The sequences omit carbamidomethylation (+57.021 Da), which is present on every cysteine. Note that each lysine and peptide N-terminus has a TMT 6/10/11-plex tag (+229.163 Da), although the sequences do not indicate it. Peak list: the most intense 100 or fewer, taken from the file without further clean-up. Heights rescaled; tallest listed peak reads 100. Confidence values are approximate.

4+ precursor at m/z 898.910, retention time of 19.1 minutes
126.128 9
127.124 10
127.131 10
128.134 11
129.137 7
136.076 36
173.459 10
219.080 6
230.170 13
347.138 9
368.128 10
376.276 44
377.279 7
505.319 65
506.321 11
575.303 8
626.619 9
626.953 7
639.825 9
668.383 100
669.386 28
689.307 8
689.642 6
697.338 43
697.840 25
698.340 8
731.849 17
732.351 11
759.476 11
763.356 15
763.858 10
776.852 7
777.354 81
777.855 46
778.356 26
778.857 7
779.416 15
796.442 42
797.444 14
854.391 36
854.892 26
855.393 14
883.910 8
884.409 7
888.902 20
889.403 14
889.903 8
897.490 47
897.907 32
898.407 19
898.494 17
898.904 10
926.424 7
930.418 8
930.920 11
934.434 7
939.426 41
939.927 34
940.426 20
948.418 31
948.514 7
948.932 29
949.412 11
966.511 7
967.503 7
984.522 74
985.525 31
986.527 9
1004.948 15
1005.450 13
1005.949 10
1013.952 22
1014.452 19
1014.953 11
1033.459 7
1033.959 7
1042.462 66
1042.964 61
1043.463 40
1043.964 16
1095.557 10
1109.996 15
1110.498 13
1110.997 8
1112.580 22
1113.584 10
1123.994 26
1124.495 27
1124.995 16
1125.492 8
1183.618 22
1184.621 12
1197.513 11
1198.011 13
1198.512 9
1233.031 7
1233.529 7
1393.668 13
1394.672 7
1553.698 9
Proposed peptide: GKDTCEEDCPGSTM[Oxidation]GYM[Oxidation]AQSTQYEK
Certainty: 99%
Mods: oxidation on M14 and oxidation on M17
Monoisotopic mass: 3591.6082 Da
Matched intensity: 60%
Bonds covered: 13 of 24
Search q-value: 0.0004
Protein match: A-kinase anchor protein 4 (AKAP4, Q5JQC9)
Residues: 562-586
Organism: Homo sapiens
Neutral mass: 3591.611 Da
Order not fixed by the main ion series: G1-D3, T4-E6, P10-G11, S12-M17, S20-T21
Peak labels: reporter ion = 126.128; reporter ion = 127.124; reporter ion = 127.131; reporter ion = 128.134; reporter ion = 129.137; immonium Y = 136.076; int(M[Oxidation]A) = 219.080; tag ion = 230.170; int(M[Oxidation]AQ) = 347.138; int(M[Oxidation]GY) = 368.128; y1 = 376.276; y1 isotope = 377.279; y2 = 505.319; y2 isotope = 506.321; b6++ = 575.303; b7++ = 639.825; y3 = 668.383; y3 isotope = 669.386; b8++ = 697.338; b8++ isotope = 697.840; b8++ 2nd isotope = 698.340; b3 = 759.476; b9++ = 777.354; b9++ isotope = 777.855; b9++ 2nd isotope = 778.356; b9++ 3rd isotope = 778.857; y4-NH3 = 779.416; y4 = 796.442; y4 isotope = 797.444; b11++ = 854.391; b11++ isotope = 854.892; b11++ 2nd isotope = 855.393; b12-H2O++ = 888.902; b12-H2O++ isotope = 889.403; b12-H2O++ 2nd isotope = 889.903; p++++ = 898.904; y14-H2O++ = 934.434; b13-H2O++ = 939.426; b13-H2O++ isotope = 939.927; b13-H2O++ 2nd isotope = 940.426; y6-H2O = 966.511; y6-NH3 = 967.503; y6 = 984.522; y6 isotope = 985.525; y6 2nd isotope = 986.527; y7-NH3 = 1095.557; y7 = 1112.580; y7 isotope = 1113.584; y8 = 1183.618; y8 isotope = 1184.621; b8 = 1393.668; b8 isotope = 1394.672; b9 = 1553.698

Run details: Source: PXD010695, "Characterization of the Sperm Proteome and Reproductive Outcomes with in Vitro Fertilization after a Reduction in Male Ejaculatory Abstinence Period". Sampled organism(s): Homo sapiens. The sample: material: sperm from semen; clinical group: normal. The protein sample was treated with trypsin for digestion. The spectra come from Orbitrap Fusion, and fragmentation was by HCD.